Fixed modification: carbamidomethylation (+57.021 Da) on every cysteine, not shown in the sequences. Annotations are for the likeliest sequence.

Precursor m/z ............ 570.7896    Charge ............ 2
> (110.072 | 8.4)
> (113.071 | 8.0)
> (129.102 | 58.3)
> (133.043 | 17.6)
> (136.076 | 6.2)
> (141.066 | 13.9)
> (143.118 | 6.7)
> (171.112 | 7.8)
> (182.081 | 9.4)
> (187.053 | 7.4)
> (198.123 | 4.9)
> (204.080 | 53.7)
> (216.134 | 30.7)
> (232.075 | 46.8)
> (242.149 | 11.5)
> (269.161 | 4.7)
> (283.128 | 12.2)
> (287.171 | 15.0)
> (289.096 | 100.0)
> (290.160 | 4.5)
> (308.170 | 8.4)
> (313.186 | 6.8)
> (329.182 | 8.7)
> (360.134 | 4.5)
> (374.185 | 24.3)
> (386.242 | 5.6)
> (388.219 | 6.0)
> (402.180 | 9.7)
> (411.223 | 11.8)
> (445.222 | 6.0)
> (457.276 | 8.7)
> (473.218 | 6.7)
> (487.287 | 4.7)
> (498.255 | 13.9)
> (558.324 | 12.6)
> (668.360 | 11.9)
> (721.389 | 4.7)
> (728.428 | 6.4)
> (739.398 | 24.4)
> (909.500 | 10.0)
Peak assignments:
y1: 182.081
y2: 283.128
y3: 411.223
y4: 498.255
y6: 668.360
y7: 739.398
y9: 909.500
b2: 232.075
b3: 289.096
b4: 402.180
b5: 473.218
y7-H2O: 721.389
a1: 133.043
a2: 204.080
a4: 374.185
a5: 445.222
int. GI-CO: 143.118
int. GI: 171.112
int. SK-H2O: 198.123
int. SK: 216.134
int. AGI: 242.149
int. ASK-H2O: 269.161
int. ASK: 287.171
int. AGIA: 313.186
int. AVAS: 329.182
int. VASK: 386.242
int. ASKT: 388.219
immonium Y: 136.076
Putative peptide: CAGIAVASKTY (99%)
Modified residues: only the fixed ones
Formula: C49H81N13O16S
Calculated monoisotopic mass: 1139.5645 Da
Precursor error: +0.1 ppm
Backbone bonds with an ion: 8 of 10
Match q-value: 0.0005
Protein match: 3-hydroxyacyl-CoA dehydrogenase type-2 (HSD17B10, Q99714)
Taxon: Homo sapiens
Specificity: one end was not made by the enzyme

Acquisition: Organism of origin: Homo sapiens. Protein cleavage by chymotrypsin. Measured on Q Exactive Plus (HCD).